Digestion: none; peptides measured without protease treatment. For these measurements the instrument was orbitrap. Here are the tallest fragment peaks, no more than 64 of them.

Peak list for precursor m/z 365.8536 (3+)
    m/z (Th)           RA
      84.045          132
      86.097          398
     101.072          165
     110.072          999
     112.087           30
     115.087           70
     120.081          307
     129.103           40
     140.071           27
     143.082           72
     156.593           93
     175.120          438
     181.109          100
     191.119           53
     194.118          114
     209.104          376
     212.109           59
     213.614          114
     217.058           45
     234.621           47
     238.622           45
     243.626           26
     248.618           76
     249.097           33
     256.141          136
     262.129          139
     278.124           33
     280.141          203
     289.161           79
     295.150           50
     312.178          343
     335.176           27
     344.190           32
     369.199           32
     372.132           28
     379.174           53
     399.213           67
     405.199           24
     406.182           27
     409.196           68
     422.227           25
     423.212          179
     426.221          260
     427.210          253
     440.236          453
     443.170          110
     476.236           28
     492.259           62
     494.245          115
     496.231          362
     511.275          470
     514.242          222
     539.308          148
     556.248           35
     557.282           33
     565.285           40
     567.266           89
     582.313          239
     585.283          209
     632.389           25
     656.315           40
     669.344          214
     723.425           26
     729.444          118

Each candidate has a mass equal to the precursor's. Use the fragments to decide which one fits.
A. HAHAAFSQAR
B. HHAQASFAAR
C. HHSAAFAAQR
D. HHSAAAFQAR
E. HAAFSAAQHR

Candidate E.

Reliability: high, 99%
Peaks accounted for: 84.045 -> immonium Q-NH3 | 101.072 -> immonium Q | 110.072 -> immonium H | 112.087 -> immonium R-NH3 | 115.087 -> int AA-CO | 120.081 -> immonium F | 143.082 -> int AA | 156.593 -> y2^2 | 175.120 -> y1 | 181.109 -> a2 | 209.104 -> b2 | 212.109 -> y3-NH3^2 | 248.618 -> b5-H2O^2 | 256.141 -> y4^2 | 262.129 -> b3-H2O | 280.141 -> b3 | 295.150 -> y2-NH3 | 312.178 -> y2 | 335.176 -> y6^2 | 399.213 -> a4 | 409.196 -> b4-H2O | 422.227 -> y3-H2O | 423.212 -> y3-NH3 | 427.210 -> b4 | 440.236 -> y3 | 494.245 -> y4-NH3 | 496.231 -> b5-H2O | 511.275 -> y4 | 514.242 -> b5 | 557.282 -> a6 | 565.285 -> y5-NH3 | 567.266 -> b6-H2O | 582.313 -> y5 | 585.283 -> b6 | 656.315 -> b7 | 669.344 -> y6
Another precursor seems to contribute: HSM(ox)ALIHNR/3 at m/z 365.52, with 289.161 -> y2 | 372.132 -> b3 | 426.221 -> y3 | 443.170 -> b4 | 539.308 -> y4 | 723.425 -> y6